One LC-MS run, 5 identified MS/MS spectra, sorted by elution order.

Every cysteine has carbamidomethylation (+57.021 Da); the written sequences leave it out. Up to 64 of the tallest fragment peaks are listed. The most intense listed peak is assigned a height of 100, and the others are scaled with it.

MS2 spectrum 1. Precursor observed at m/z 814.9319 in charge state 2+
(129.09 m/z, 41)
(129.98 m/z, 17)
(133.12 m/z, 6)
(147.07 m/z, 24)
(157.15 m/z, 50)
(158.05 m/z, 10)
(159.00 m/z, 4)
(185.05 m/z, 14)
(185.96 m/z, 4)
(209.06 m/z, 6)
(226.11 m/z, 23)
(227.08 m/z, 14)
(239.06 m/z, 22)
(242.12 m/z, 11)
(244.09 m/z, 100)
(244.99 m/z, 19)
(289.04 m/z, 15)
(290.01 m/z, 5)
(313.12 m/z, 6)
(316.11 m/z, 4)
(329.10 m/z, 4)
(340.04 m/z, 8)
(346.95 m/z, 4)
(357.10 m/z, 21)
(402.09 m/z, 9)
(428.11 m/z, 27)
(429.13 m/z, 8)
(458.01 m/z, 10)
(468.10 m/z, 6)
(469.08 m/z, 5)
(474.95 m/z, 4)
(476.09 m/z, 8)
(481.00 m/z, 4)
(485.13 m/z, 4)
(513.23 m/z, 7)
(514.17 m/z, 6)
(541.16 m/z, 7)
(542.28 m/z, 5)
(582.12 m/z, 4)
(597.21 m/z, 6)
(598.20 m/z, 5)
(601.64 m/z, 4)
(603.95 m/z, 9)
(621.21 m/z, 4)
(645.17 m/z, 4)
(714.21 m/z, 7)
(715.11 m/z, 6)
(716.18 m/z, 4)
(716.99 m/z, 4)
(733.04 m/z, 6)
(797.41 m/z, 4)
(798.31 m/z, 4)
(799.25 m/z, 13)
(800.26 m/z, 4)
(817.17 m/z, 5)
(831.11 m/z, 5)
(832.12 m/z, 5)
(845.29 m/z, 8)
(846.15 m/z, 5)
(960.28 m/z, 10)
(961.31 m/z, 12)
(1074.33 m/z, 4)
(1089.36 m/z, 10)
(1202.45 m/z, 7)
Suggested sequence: AIQDLKEWCQIPK
ID confidence: 0.99
Assigned peaks:
(129.09 m/z, 41) [y1-H2O+]
(129.98 m/z, 17) [?]
(133.12 m/z, 6) [?]
(147.07 m/z, 24) [y1+]
(157.15 m/z, 50) [a2+]
(158.05 m/z, 10) [?]
(159.00 m/z, 4) [?]
(185.05 m/z, 14) [b2+]
(185.96 m/z, 4) [?]
(209.06 m/z, 6) [?]
(226.11 m/z, 23) [y2-H2O+]
(227.08 m/z, 14) [?]
(239.06 m/z, 22) [?]
(242.12 m/z, 11) [?]
(244.09 m/z, 100) [y2+]
(244.99 m/z, 19) [?]
(289.04 m/z, 15) [?]
(290.01 m/z, 5) [?]
(313.12 m/z, 6) [b3+]
(316.11 m/z, 4) [?]
(329.10 m/z, 4) [?]
(340.04 m/z, 8) [?]
(346.95 m/z, 4) [?]
(357.10 m/z, 21) [y3+]
(402.09 m/z, 9) [?]
(428.11 m/z, 27) [b4+]
(429.13 m/z, 8) [b4+ M+1]
(458.01 m/z, 10) [?]
(468.10 m/z, 6) [?]
(469.08 m/z, 5) [?]
(474.95 m/z, 4) [?]
(476.09 m/z, 8) [?]
(481.00 m/z, 4) [?]
(485.13 m/z, 4) [y4+]
(513.23 m/z, 7) [a5+]
(514.17 m/z, 6) [?]
(541.16 m/z, 7) [b5+]
(542.28 m/z, 5) [?]
(582.12 m/z, 4) [?]
(597.21 m/z, 6) [?]
(598.20 m/z, 5) [?]
(601.64 m/z, 4) [?]
(603.95 m/z, 9) [?]
(621.21 m/z, 4) [?]
(645.17 m/z, 4) [y5+]
(714.21 m/z, 7) [?]
(715.11 m/z, 6) [?]
(716.18 m/z, 4) [?]
(716.99 m/z, 4) [?]
(733.04 m/z, 6) [?]
(797.41 m/z, 4) [?]
(798.31 m/z, 4) [b7+]
(799.25 m/z, 13) [?]
(800.26 m/z, 4) [?]
(817.17 m/z, 5) [?]
(831.11 m/z, 5) [?]
(832.12 m/z, 5) [?]
(845.29 m/z, 8) [?]
(846.15 m/z, 5) [?]
(960.28 m/z, 10) [y7+]
(961.31 m/z, 12) [?]
(1074.33 m/z, 4) [?]
(1089.36 m/z, 10) [?]
(1202.45 m/z, 7) [?]

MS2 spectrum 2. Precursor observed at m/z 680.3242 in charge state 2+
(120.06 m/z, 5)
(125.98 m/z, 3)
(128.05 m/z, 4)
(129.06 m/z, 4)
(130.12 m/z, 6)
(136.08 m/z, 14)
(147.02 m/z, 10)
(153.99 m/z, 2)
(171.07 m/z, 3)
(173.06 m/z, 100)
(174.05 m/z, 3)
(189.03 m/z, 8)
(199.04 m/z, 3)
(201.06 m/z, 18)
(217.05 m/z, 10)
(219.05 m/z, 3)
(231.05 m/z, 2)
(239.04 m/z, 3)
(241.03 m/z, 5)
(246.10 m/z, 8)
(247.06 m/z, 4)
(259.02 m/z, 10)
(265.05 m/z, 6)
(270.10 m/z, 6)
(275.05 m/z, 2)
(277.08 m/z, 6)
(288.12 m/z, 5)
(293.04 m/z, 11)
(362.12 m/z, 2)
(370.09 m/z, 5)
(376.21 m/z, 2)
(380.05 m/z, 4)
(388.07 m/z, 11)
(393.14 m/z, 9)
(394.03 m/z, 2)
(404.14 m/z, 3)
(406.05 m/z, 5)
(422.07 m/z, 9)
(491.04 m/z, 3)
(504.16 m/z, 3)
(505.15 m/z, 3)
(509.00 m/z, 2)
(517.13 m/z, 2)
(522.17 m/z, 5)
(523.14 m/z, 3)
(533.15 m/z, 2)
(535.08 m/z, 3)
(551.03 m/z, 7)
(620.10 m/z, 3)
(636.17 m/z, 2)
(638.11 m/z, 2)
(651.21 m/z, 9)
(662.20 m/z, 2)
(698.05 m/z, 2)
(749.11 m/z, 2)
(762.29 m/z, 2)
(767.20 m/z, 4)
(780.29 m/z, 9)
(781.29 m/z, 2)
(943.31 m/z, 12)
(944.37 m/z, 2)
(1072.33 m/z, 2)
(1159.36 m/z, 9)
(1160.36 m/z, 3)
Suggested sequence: SLSEYEEEFVK
ID confidence: 0.99
Assigned peaks:
(120.06 m/z, 5) [imm F]
(125.98 m/z, 3) [?]
(128.05 m/z, 4) [?]
(129.06 m/z, 4) [?]
(130.12 m/z, 6) [?]
(136.08 m/z, 14) [imm Y]
(147.02 m/z, 10) [y1+]
(153.99 m/z, 2) [?]
(171.07 m/z, 3) [?]
(173.06 m/z, 100) [a2+]
(174.05 m/z, 3) [?]
(189.03 m/z, 8) [?]
(199.04 m/z, 3) [?]
(201.06 m/z, 18) [b2+]
(217.05 m/z, 10) [?]
(219.05 m/z, 3) [?]
(231.05 m/z, 2) [?]
(239.04 m/z, 3) [?]
(241.03 m/z, 5) [?]
(246.10 m/z, 8) [y2+]
(247.06 m/z, 4) [?]
(259.02 m/z, 10) [?]
(265.05 m/z, 6) [?]
(270.10 m/z, 6) [b3-H2O+]
(275.05 m/z, 2) [?]
(277.08 m/z, 6) [?]
(288.12 m/z, 5) [b3+]
(293.04 m/z, 11) [?]
(362.12 m/z, 2) [?]
(370.09 m/z, 5) [?]
(376.21 m/z, 2) [?]
(380.05 m/z, 4) [?]
(388.07 m/z, 11) [?]
(393.14 m/z, 9) [y3+]
(394.03 m/z, 2) [y3+ M+1]
(404.14 m/z, 3) [?]
(406.05 m/z, 5) [?]
(422.07 m/z, 9) [?]
(491.04 m/z, 3) [?]
(504.16 m/z, 3) [y4-H2O+]
(505.15 m/z, 3) [?]
(509.00 m/z, 2) [?]
(517.13 m/z, 2) [?]
(522.17 m/z, 5) [y4+]
(523.14 m/z, 3) [?]
(533.15 m/z, 2) [?]
(535.08 m/z, 3) [?]
(551.03 m/z, 7) [?]
(620.10 m/z, 3) [?]
(636.17 m/z, 2) [?]
(638.11 m/z, 2) [?]
(651.21 m/z, 9) [y5+]
(662.20 m/z, 2) [?]
(698.05 m/z, 2) [?]
(749.11 m/z, 2) [?]
(762.29 m/z, 2) [y6-H2O+]
(767.20 m/z, 4) [?]
(780.29 m/z, 9) [y6+]
(781.29 m/z, 2) [y6+ M+1]
(943.31 m/z, 12) [y7+]
(944.37 m/z, 2) [y7+ M+1]
(1072.33 m/z, 2) [y8+]
(1159.36 m/z, 9) [y9+]
(1160.36 m/z, 3) [y9+ M+1]

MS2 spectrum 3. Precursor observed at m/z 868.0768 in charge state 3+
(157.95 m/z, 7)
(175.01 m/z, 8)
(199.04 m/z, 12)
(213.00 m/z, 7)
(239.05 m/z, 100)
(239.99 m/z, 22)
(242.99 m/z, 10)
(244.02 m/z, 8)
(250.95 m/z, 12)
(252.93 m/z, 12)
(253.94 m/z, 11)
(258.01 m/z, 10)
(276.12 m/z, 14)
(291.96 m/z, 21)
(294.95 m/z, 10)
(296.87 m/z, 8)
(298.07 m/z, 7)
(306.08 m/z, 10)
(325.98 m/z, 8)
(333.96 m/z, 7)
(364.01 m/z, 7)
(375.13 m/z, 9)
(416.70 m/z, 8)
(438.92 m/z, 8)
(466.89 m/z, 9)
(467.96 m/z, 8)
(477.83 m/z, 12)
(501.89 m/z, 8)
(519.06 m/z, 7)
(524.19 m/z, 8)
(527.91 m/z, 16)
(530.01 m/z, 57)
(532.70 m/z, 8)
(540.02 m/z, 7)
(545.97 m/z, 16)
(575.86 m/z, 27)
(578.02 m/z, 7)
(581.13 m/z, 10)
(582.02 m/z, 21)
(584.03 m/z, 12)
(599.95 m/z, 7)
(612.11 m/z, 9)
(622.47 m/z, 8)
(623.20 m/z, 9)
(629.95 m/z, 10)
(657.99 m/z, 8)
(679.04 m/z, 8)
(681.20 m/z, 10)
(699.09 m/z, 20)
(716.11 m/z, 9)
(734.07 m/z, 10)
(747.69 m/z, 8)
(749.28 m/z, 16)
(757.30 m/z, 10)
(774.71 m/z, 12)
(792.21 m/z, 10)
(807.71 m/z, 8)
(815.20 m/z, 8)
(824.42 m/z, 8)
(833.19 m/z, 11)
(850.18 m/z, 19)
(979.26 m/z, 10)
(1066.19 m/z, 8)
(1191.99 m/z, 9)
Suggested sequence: QEIIDSMGENNGFTSMVVLCTTR
ID confidence: 0.90
Assigned peaks:
(157.95 m/z, 7) [y1-NH3+]
(175.01 m/z, 8) [y1+]
(199.04 m/z, 12) [?]
(213.00 m/z, 7) [?]
(239.05 m/z, 100) [?]
(239.99 m/z, 22) [?]
(242.99 m/z, 10) [?]
(244.02 m/z, 8) [?]
(250.95 m/z, 12) [?]
(252.93 m/z, 12) [?]
(253.94 m/z, 11) [?]
(258.01 m/z, 10) [b2+]
(276.12 m/z, 14) [y2+]
(291.96 m/z, 21) [?]
(294.95 m/z, 10) [?]
(296.87 m/z, 8) [?]
(298.07 m/z, 7) [?]
(306.08 m/z, 10) [?]
(325.98 m/z, 8) [?]
(333.96 m/z, 7) [?]
(364.01 m/z, 7) [?]
(375.13 m/z, 9) [y6++]
(416.70 m/z, 8) [?]
(438.92 m/z, 8) [?]
(466.89 m/z, 9) [?]
(467.96 m/z, 8) [?]
(477.83 m/z, 12) [?]
(501.89 m/z, 8) [?]
(519.06 m/z, 7) [y4-H2O+]
(524.19 m/z, 8) [?]
(527.91 m/z, 16) [?]
(530.01 m/z, 57) [?]
(532.70 m/z, 8) [?]
(540.02 m/z, 7) [?]
(545.97 m/z, 16) [?]
(575.86 m/z, 27) [?]
(578.02 m/z, 7) [?]
(581.13 m/z, 10) [b5-H2O+]
(582.02 m/z, 21) [?]
(584.03 m/z, 12) [?]
(599.95 m/z, 7) [?]
(612.11 m/z, 9) [?]
(622.47 m/z, 8) [?]
(623.20 m/z, 9) [?]
(629.95 m/z, 10) [?]
(657.99 m/z, 8) [y11++]
(679.04 m/z, 8) [?]
(681.20 m/z, 10) [?]
(699.09 m/z, 20) [?]
(716.11 m/z, 9) [?]
(734.07 m/z, 10) [?]
(747.69 m/z, 8) [?]
(749.28 m/z, 16) [y6+]
(757.30 m/z, 10) [?]
(774.71 m/z, 12) [?]
(792.21 m/z, 10) [?]
(807.71 m/z, 8) [?]
(815.20 m/z, 8) [?]
(824.42 m/z, 8) [?]
(833.19 m/z, 11) [?]
(850.18 m/z, 19) [?]
(979.26 m/z, 10) [y8+]
(1066.19 m/z, 8) [?]
(1191.99 m/z, 9) [?]

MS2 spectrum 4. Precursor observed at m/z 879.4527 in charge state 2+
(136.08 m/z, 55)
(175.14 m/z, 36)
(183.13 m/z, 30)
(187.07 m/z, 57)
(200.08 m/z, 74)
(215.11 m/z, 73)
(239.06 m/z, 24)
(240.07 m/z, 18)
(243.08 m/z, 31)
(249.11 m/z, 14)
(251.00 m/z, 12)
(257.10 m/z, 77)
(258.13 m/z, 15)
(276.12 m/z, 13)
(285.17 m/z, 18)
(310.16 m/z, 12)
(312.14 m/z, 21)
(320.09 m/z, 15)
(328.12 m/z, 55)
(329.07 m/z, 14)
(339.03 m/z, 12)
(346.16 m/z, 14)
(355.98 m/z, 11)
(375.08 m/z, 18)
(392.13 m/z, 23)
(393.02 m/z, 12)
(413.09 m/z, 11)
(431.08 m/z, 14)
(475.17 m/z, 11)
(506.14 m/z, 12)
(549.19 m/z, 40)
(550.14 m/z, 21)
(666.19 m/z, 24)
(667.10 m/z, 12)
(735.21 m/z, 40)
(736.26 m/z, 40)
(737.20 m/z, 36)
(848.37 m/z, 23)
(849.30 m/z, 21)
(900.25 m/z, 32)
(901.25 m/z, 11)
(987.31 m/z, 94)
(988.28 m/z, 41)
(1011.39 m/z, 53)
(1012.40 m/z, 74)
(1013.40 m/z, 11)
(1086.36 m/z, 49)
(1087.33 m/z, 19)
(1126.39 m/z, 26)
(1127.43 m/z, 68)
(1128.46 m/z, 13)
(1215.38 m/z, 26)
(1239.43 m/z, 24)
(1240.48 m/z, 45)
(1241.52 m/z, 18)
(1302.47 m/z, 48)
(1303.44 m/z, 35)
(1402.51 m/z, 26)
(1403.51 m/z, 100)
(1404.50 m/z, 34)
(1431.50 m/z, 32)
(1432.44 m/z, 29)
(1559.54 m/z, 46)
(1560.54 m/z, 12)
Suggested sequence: AQGVYLDYIGEGFGLR
ID confidence: 0.99
Assigned peaks:
(136.08 m/z, 55) [imm Y]
(175.14 m/z, 36) [y1+]
(183.13 m/z, 30) [b2-NH3+]
(187.07 m/z, 57) [?]
(200.08 m/z, 74) [b2+]
(215.11 m/z, 73) [?]
(239.06 m/z, 24) [b3-H2O+]
(240.07 m/z, 18) [?]
(243.08 m/z, 31) [?]
(249.11 m/z, 14) [?]
(251.00 m/z, 12) [?]
(257.10 m/z, 77) [b3+]
(258.13 m/z, 15) [?]
(276.12 m/z, 13) [?]
(285.17 m/z, 18) [?]
(310.16 m/z, 12) [?]
(312.14 m/z, 21) [?]
(320.09 m/z, 15) [?]
(328.12 m/z, 55) [a4+ or y3-NH3+]
(329.07 m/z, 14) [?]
(339.03 m/z, 12) [b4-NH3+]
(346.16 m/z, 14) [?]
(355.98 m/z, 11) [b4+]
(375.08 m/z, 18) [?]
(392.13 m/z, 23) [?]
(393.02 m/z, 12) [?]
(413.09 m/z, 11) [?]
(431.08 m/z, 14) [?]
(475.17 m/z, 11) [y4-NH3+]
(506.14 m/z, 12) [y9++]
(549.19 m/z, 40) [y5+]
(550.14 m/z, 21) [?]
(666.19 m/z, 24) [?]
(667.10 m/z, 12) [?]
(735.21 m/z, 40) [y7+]
(736.26 m/z, 40) [?]
(737.20 m/z, 36) [?]
(848.37 m/z, 23) [y8+]
(849.30 m/z, 21) [?]
(900.25 m/z, 32) [?]
(901.25 m/z, 11) [?]
(987.31 m/z, 94) [?]
(988.28 m/z, 41) [?]
(1011.39 m/z, 53) [y9+]
(1012.40 m/z, 74) [?]
(1013.40 m/z, 11) [?]
(1086.36 m/z, 49) [?]
(1087.33 m/z, 19) [?]
(1126.39 m/z, 26) [y10+]
(1127.43 m/z, 68) [?]
(1128.46 m/z, 13) [?]
(1215.38 m/z, 26) [?]
(1239.43 m/z, 24) [y11+]
(1240.48 m/z, 45) [?]
(1241.52 m/z, 18) [?]
(1302.47 m/z, 48) [?]
(1303.44 m/z, 35) [?]
(1402.51 m/z, 26) [y12+]
(1403.51 m/z, 100) [?]
(1404.50 m/z, 34) [?]
(1431.50 m/z, 32) [?]
(1432.44 m/z, 29) [?]
(1559.54 m/z, 46) [?]
(1560.54 m/z, 12) [?]

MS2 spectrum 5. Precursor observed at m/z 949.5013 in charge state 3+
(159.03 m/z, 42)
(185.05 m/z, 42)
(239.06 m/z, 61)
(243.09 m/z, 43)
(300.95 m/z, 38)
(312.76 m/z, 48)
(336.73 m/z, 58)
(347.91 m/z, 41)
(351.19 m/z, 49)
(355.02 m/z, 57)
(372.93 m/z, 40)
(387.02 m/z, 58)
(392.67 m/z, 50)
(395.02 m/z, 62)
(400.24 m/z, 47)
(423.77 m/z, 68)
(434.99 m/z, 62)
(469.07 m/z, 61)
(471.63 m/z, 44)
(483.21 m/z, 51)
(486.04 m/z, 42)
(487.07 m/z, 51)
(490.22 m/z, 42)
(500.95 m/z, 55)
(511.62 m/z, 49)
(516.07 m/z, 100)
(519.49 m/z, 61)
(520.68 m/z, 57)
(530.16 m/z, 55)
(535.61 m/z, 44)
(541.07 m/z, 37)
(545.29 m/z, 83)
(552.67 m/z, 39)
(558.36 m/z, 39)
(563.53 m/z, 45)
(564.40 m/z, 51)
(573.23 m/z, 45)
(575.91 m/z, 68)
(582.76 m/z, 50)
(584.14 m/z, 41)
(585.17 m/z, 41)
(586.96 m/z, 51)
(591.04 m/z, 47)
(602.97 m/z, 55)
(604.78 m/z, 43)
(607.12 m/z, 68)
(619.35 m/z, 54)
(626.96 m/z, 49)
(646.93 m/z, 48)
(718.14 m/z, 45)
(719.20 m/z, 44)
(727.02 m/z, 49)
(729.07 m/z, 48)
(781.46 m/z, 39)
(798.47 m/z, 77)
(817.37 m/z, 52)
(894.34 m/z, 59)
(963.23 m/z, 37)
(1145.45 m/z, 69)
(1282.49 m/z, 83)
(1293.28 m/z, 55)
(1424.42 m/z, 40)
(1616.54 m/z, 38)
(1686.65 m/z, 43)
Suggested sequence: LSMESVLVTVTATMTHGSALVAAGTEAAK
ID confidence: 0.90
Assigned peaks:
(159.03 m/z, 42) [?]
(185.05 m/z, 42) [?]
(239.06 m/z, 61) [?]
(243.09 m/z, 43) [?]
(300.95 m/z, 38) [?]
(312.76 m/z, 48) [?]
(336.73 m/z, 58) [?]
(347.91 m/z, 41) [?]
(351.19 m/z, 49) [?]
(355.02 m/z, 57) [?]
(372.93 m/z, 40) [?]
(387.02 m/z, 58) [?]
(392.67 m/z, 50) [?]
(395.02 m/z, 62) [?]
(400.24 m/z, 47) [?]
(423.77 m/z, 68) [?]
(434.99 m/z, 62) [?]
(469.07 m/z, 61) [?]
(471.63 m/z, 44) [?]
(483.21 m/z, 51) [?]
(486.04 m/z, 42) [?]
(487.07 m/z, 51) [?]
(490.22 m/z, 42) [?]
(500.95 m/z, 55) [?]
(511.62 m/z, 49) [?]
(516.07 m/z, 100) [?]
(519.49 m/z, 61) [?]
(520.68 m/z, 57) [?]
(530.16 m/z, 55) [?]
(535.61 m/z, 44) [?]
(541.07 m/z, 37) [?]
(545.29 m/z, 83) [?]
(552.67 m/z, 39) [?]
(558.36 m/z, 39) [?]
(563.53 m/z, 45) [?]
(564.40 m/z, 51) [?]
(573.23 m/z, 45) [?]
(575.91 m/z, 68) [?]
(582.76 m/z, 50) [?]
(584.14 m/z, 41) [?]
(585.17 m/z, 41) [?]
(586.96 m/z, 51) [?]
(591.04 m/z, 47) [?]
(602.97 m/z, 55) [?]
(604.78 m/z, 43) [?]
(607.12 m/z, 68) [?]
(619.35 m/z, 54) [?]
(626.96 m/z, 49) [?]
(646.93 m/z, 48) [?]
(718.14 m/z, 45) [y8+]
(719.20 m/z, 44) [?]
(727.02 m/z, 49) [?]
(729.07 m/z, 48) [?]
(781.46 m/z, 39) [?]
(798.47 m/z, 77) [?]
(817.37 m/z, 52) [y9+]
(894.34 m/z, 59) [y19++]
(963.23 m/z, 37) [?]
(1145.45 m/z, 69) [y13+]
(1282.49 m/z, 83) [y14+]
(1293.28 m/z, 55) [?]
(1424.42 m/z, 40) [?]
(1616.54 m/z, 38) [?]
(1686.65 m/z, 43) [y18+]

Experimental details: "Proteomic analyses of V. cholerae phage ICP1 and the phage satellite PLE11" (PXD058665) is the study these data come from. The study's record names Vibrio cholerae O1 biovar El Tor str. N16961 and Vibrio phage ICP1_2006_E. The sample: strain: ICP1_2006_Dha_E deltaCRISPR deltacas2-3; material: purified ICP1 virions; genotype: PLE-negative host; treatment: infection with ICP1_2006_Dha_E deltaCRISPR deltacas2-3 at MOI 2.5. Cleavage enzyme: trypsin. Acquired on Orbitrap Fusion Lumos with HCD. Fragment m/z values are accurate only to about 0.5.